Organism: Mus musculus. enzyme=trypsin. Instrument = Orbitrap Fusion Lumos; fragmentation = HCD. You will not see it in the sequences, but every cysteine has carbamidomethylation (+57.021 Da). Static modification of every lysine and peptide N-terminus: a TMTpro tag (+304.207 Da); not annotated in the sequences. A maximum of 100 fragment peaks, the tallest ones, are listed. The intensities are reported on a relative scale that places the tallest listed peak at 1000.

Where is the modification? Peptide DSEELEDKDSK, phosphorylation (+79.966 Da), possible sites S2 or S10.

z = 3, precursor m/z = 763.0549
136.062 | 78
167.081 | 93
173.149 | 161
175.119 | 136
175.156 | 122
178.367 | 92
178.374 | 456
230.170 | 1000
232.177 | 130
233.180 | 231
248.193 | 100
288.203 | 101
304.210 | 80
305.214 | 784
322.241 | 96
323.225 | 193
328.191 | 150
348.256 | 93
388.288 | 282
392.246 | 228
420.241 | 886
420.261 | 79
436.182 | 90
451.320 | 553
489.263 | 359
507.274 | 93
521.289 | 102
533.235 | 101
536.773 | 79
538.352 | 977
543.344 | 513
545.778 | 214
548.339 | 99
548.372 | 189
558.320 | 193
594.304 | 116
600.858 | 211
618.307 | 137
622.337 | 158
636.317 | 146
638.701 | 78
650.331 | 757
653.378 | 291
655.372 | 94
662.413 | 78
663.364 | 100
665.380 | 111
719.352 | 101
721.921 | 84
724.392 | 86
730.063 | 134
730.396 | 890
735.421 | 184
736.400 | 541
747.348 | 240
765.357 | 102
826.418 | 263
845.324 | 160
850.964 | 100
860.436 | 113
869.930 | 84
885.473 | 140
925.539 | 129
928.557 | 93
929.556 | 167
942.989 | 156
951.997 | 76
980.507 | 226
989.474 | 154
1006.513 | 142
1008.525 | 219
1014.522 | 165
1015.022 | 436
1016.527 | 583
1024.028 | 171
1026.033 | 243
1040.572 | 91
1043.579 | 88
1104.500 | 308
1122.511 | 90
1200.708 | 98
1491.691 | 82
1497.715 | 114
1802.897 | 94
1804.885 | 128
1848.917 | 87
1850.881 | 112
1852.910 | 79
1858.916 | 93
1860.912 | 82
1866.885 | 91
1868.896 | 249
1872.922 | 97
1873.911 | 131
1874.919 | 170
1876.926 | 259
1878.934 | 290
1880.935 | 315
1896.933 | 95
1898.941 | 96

When tested against y2 at 538.352, y4 2+ at 543.344 and y3 at 653.378, the placement at S2 holds and the placement at S10 does not. Site: S2. Peptide: DS[Phospho]EELEDKDSK.

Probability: 99%
Fragment ions:
451.320  y1
538.352  y2
653.378  y3
543.344  y4 2+
1200.708  y5
600.858  y5 2+
665.380  y6 2+
721.921  y7 2+
850.964  y9 2+
420.241  b1
845.324  b4
1850.881  y10-NH3
885.473  y10-H3PO4 2+
489.263  b2-H3PO4
618.307  b3-H3PO4
747.348  b4-H3PO4
860.436  b5-H3PO4
989.474  b6-H3PO4
1104.500  b7-H3PO4
826.418  b9-H3PO4 2+
869.930  b10-H3PO4 2+
392.246  a1
730.396  p-H3PO4 3+
663.364  int(DKD)
305.214  intact tag